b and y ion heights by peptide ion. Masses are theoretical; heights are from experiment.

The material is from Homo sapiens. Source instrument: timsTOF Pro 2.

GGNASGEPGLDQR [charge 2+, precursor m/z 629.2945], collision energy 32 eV
(229.093,40) b3
(300.130,26) b4
(303.178,46) y2
(387.162,36) b5
(418.204,20) y3
(444.184,32) b6
(573.226,50) b7
(588.310,20) y5
(685.363,100) y6
(814.405,45) y7
(871.427,31) y8
(958.459,36) y9

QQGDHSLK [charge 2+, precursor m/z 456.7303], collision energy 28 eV
(257.124,21) b2
(260.197,20) y2
(347.229,100) y3
(484.288,64) y4
(566.232,36) b5
(599.315,36) y5
(656.336,66) y6
(766.348,20) b7
(784.395,39) y7

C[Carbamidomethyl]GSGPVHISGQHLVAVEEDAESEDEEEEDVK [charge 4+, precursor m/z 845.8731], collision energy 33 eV
(246.181,33) y2
(361.208,79) y3
(459.166,9) b5
(490.251,48) y4
(496.706,40) y8²⁺
(540.748,100) b11²⁺
(558.234,50) b6
(561.228,41) y9²⁺
(604.744,83) y10²⁺
(609.278,40) b12²⁺
(619.293,69) y5
(665.820,26) b13²⁺
(669.265,70) y11²⁺
(704.784,75) y12²⁺
(715.354,30) b14²⁺
(748.336,93) y6
(750.872,59) b15²⁺
(800.407,93) b16²⁺
(826.818,12) y14²⁺
(864.928,9) b17²⁺
(877.379,37) y7
(929.449,28) b18²⁺
(986.963,23) b19²⁺
(992.405,50) y8
(1022.481,75) b20²⁺
(1087.003,53) b21²⁺
(1121.448,9) y9
(1130.519,23) b22²⁺
(1195.040,49) b23²⁺
(1208.480,11) y10
(1337.523,12) y11

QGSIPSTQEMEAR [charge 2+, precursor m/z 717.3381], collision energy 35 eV
(273.119,59) b3
(375.199,67) y3
(386.203,55) b4
(506.239,45) y4
(635.282,14) y5
(671.336,68) b7
(763.340,32) y6
(864.388,16) y7
(951.420,51) y8
(1048.473,65) y9
(1248.589,100) y11